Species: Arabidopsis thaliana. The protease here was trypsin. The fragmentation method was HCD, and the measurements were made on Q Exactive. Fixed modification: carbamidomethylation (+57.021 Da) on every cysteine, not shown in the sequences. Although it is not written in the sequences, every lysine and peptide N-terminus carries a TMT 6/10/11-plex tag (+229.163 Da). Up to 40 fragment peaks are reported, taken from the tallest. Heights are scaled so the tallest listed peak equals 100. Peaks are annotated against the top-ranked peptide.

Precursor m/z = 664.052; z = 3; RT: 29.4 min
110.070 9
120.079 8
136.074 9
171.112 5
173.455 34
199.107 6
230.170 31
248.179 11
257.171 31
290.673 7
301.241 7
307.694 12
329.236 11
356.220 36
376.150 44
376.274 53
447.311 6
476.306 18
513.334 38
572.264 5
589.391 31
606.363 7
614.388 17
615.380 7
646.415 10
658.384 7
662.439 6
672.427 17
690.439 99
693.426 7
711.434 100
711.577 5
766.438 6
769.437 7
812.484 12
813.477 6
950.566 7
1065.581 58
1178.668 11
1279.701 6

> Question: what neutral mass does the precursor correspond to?
1989.134 Da, i.e. (m/z − 1.00728) × 3.

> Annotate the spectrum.
* 110.070 = imm. H
* 120.079 = imm. F
* 136.074 = imm. Y
* 171.112 = int(TP-CO)
* 199.107 = int(TP)
* 230.170 = whole tag
* 257.171 = y(2) 2+
* 301.241 = a(1)
* 307.694 = y(3) 2+
* 329.236 = b(1)
* 356.220 = y(4) 2+
* 376.150 = int(PYD)
* 376.274 = y(1)
* 476.306 = b(2)
* 513.334 = y(2)
* 589.391 = b(3)
* 614.388 = y(3)
* 658.384 = parent-NH3 3+
* 662.439 = a(4)
* 672.427 = b(4)-H2O
* 690.439 = b(4)
* 693.426 = y(4)-H2O
* 711.434 = y(4)
* 812.484 = y(5)
* 950.566 = b(6)
* 1065.581 = b(7)
* 1178.668 = b(8)
* 1279.701 = b(9)

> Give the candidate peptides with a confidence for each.
VFLTPYDLTPTHK [99%]

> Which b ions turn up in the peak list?
b1, b2, b3, b4, b6, b7, b8 and b9.

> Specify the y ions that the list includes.
y1, y2, y3, y4 and y5.